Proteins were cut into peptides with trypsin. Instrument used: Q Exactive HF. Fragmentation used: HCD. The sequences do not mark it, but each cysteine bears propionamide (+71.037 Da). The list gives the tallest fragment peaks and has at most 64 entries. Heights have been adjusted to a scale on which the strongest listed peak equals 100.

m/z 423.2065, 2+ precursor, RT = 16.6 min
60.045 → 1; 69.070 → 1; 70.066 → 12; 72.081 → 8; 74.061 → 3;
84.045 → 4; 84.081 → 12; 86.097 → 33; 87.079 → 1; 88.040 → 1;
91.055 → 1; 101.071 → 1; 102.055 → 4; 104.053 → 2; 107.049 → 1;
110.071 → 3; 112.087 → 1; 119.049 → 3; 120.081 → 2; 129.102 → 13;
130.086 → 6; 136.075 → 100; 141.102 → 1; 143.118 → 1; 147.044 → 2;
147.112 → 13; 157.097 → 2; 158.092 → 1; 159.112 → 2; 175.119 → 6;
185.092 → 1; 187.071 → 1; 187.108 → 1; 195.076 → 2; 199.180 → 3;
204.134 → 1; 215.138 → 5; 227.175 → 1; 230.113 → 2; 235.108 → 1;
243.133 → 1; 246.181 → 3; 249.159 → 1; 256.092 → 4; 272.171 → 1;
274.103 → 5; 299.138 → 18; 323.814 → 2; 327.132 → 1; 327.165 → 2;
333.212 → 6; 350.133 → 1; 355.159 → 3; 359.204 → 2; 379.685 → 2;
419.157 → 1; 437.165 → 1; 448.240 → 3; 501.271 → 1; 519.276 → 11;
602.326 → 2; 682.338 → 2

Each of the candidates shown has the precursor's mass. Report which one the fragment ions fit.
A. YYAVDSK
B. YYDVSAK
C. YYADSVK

Pick C, YYADSVK.

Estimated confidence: very strong
Assignments: y1 147.112, y2 246.181, y3 333.212, y4 448.240, y5 519.276, y6 682.338, b2 327.132, y1-H2O 129.102, y1-NH3 130.086, a2 299.138, internal SV-CO 159.112, internal AD 187.071, internal SV 187.108, internal YA 235.108, internal ADS-H2O 256.092, internal ADS 274.103, internal YAD 350.133, internal YADS 437.165, imm. S 60.045, imm. V 72.081, imm. K-NH3 84.081, imm. D 88.040, imm. Y 136.075